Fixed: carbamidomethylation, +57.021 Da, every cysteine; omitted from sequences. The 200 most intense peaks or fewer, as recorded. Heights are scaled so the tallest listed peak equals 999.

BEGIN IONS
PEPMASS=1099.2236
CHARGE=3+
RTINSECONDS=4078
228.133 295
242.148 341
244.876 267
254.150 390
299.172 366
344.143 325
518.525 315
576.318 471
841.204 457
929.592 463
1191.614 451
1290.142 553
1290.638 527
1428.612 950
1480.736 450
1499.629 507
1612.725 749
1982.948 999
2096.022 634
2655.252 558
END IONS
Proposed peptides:
- GVAAAYALGAAGVQLGTVLLASEECPIHEHYK, good
PTMs: only the fixed ones
Formula: C147H231N39O45S
Calculated mass: 3294.6707 Da
Matched intensity: 59%
Cleavages seen: 8 of 31
Protein: Probable nitronate monooxygenase (HMP0721_1675, E6MHX0)
Labelled peaks: [(1428.612, "y11"), (1499.629, "y12"), (1612.725, "y13"), (1982.948, "y17"), (2096.022, "y18"), (1290.142, "y24^2+"), (228.133, "b3"), (299.172, "b4"), (242.148, "int QL"), (1290.638, "y24^2+ isotope")]

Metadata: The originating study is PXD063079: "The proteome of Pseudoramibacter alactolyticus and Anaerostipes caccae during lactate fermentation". Species in the dataset: Anaerostipes caccae and Pseudoramibacter alactolyticus. Experimental condition: material: cells; time: mid-exponential phase. The digesting enzyme was trypsin. MS instrument: Q Exactive | fragmentation: HCD.